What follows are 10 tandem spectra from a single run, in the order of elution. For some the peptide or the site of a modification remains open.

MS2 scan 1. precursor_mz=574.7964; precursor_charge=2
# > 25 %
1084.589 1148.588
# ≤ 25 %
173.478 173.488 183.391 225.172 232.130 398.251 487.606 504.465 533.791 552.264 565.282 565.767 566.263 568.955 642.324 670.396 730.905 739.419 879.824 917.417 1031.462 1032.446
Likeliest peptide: no reliable match

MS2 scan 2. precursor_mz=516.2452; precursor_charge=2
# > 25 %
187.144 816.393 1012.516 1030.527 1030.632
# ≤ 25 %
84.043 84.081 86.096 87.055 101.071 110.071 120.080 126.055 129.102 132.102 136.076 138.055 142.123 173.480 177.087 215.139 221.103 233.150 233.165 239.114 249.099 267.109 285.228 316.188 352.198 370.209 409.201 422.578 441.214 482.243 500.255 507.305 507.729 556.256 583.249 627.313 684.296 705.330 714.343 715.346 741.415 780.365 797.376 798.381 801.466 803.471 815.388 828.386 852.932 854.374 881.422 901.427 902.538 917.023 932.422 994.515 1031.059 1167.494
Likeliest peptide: not identified
A peptide near this m/z would explain some peaks: TLTSQEHTL, charge 2, m/z 515.27; its peaks: 132.102 y1, 215.139 b2, 233.150 y2, 316.188 b3, 370.209 y3, 627.313 y5, 714.343 y6, 797.376 b7, 815.388 y7

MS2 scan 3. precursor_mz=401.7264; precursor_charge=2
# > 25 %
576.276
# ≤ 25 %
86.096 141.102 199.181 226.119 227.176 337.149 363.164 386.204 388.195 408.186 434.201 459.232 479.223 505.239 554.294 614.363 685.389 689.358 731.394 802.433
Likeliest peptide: LLAAAMAAA (confidence 0.45); alternatively LLAANPFG (confidence 0.25); alternatively IIAAAASW (confidence 0.15)
Another sequence also explains some of the peaks.
Matched peaks under the best match: 363.164 y4, 434.201 y5, 505.239 y6, 576.276 y7, 689.358 y8, 227.176 b2, 199.181 a2, 86.096 immonium L/I

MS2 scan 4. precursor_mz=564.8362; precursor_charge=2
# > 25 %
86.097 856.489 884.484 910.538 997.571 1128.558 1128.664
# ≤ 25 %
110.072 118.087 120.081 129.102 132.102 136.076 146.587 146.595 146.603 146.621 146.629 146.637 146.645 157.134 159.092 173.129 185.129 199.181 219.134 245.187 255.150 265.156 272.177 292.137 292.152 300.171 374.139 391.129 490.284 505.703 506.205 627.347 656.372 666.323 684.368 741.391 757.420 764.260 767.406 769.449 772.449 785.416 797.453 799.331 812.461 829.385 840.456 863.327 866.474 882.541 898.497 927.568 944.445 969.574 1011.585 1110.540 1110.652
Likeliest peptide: LIREDGTVLL (confidence 0.95)
Matched peaks: 132.102 y1, 245.187 y2, 627.347 b5, 684.368 b6, 785.416 b7, 884.484 b8, 997.571 b9, 767.406 b7-H2O, 866.474 b8-H2O, 490.284 b9-H2O++, 199.181 a2, 656.372 a6, 757.420 a7, 856.489 a8, 969.574 a9, 1128.664 p, 86.097 immonium L/I

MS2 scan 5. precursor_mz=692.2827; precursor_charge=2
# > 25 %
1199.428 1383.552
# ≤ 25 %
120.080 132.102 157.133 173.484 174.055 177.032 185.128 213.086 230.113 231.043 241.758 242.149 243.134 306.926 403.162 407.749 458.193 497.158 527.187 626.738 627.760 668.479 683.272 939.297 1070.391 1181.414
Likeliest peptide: unidentified

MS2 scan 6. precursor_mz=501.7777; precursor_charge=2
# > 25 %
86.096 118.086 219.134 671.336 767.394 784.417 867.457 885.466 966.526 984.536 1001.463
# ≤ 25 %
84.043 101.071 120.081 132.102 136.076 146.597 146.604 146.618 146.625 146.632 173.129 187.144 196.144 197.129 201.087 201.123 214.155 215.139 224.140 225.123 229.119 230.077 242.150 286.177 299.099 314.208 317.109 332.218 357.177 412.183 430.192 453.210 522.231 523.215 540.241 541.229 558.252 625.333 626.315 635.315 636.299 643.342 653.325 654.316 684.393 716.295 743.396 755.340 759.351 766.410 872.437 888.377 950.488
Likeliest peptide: QLDNSILTV (confidence 0.75); alternatively QLNDSIITV (confidence 0.20)
Another sequence also explains some of the peaks.
Matched peaks under the best match: 118.086 y1, 219.134 y2, 332.218 y3, 242.150 b2, 357.177 b3, 558.252 b5, 671.336 b6, 784.417 b7, 885.466 b8, 201.123 y2-H2O, 314.208 y3-H2O, 743.396 y7-H2O, 224.140 b2-H2O, 225.123 b2-NH3, 453.210 b4-H2O, 540.241 b5-H2O, 541.229 b5-NH3, 653.325 b6-H2O, 654.316 b6-NH3, 766.410 b7-H2O, 767.394 b7-NH3, 867.457 b8-H2O, 101.071 a1, 214.155 a2, 643.342 a6, 187.144 internal LT-CO, 197.129 internal LT-H2O, 215.139 internal LT, 229.119 internal LD, 230.077 internal DN, 299.099 internal DNS-H2O, 317.109 internal DNS, 430.192 internal LDNS, 84.043 immonium Q-NH3, 86.096 immonium L/I

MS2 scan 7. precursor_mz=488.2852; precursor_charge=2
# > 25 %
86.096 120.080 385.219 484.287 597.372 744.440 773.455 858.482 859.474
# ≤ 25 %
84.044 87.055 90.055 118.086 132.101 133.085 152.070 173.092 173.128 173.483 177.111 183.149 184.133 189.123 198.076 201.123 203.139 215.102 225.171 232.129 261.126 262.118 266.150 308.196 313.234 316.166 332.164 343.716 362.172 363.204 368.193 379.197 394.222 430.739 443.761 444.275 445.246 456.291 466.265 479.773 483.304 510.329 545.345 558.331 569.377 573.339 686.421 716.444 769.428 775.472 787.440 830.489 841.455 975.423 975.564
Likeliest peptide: RLDVLFNV (confidence 0.95)
Matched peaks: 118.086 y1, 232.129 y2, 379.197 y3, 385.219 b3, 484.287 b4, 597.372 b5, 744.440 b6, 858.482 b7, 215.102 y2-NH3, 362.172 y3-NH3, 368.193 b3-NH3, 841.455 b7-NH3, 456.291 a4, 569.377 a5, 716.444 a6, 830.489 a7, 479.773 p-NH3++, 975.564 p, 262.118 internal FN, 86.096 immonium L/I, 87.055 immonium N, 120.080 immonium F

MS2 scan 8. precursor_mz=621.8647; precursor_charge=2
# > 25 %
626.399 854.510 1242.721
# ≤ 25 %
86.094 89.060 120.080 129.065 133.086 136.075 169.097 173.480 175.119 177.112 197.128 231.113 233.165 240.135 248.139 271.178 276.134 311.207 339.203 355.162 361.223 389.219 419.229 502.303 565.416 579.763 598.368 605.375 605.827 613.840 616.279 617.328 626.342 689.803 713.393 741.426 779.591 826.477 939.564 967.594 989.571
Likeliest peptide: QFLLLPGGLER (confidence 0.40); alternatively QLFLLPGGLER (confidence 0.35)
The peaks leave doubt about the order of one residue pair.
Matched peaks under the best match: 175.119 y1, 741.426 y7, 854.510 y8, 967.594 y9, 276.134 b2, 389.219 b3, 502.303 b4, 826.477 b8, 939.564 b9, 248.139 a2, 361.223 a3, 1242.721 p, 120.080 immonium F

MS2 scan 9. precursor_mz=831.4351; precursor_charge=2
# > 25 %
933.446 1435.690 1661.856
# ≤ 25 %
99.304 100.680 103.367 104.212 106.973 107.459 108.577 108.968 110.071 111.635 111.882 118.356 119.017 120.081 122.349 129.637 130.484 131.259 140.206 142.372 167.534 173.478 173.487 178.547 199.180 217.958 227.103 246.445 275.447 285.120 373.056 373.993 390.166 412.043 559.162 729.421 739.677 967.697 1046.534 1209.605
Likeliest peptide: LLPEYLPYAGIFHE (confidence 0.90)
Matched peaks: 285.120 y2, 933.446 y8, 1046.534 y9, 1209.605 y10, 1435.690 y12, 729.421 b6, 199.180 a2, 1661.856 p, 390.166 internal PEY, 110.071 immonium H, 120.081 immonium F

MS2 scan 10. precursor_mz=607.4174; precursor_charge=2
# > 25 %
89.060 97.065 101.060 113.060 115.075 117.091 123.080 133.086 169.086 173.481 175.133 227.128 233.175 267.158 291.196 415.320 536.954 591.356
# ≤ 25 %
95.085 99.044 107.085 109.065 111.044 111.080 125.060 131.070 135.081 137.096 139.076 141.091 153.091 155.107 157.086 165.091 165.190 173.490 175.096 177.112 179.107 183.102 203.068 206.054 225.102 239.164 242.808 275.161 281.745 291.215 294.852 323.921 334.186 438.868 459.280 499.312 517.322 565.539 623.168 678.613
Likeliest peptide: unknown

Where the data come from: The biological material was derived from Homo sapiens. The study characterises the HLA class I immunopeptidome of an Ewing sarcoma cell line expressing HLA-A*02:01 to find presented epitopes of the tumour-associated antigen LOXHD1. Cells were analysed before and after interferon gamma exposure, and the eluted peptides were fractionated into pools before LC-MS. HLA-I complexes from SK-N-MC/HLA-A*02:01 cells were immunoprecipitated (bb7.2 then w6/32) and acid-eluted. Peptides were fractionated on monolithic C18 RP-HPLC into pools, then analysed label-free on an Orbitrap Fusion. The spectra come from peptides that were not subjected to protease digestion. The spectra were recorded on Orbitrap Fusion.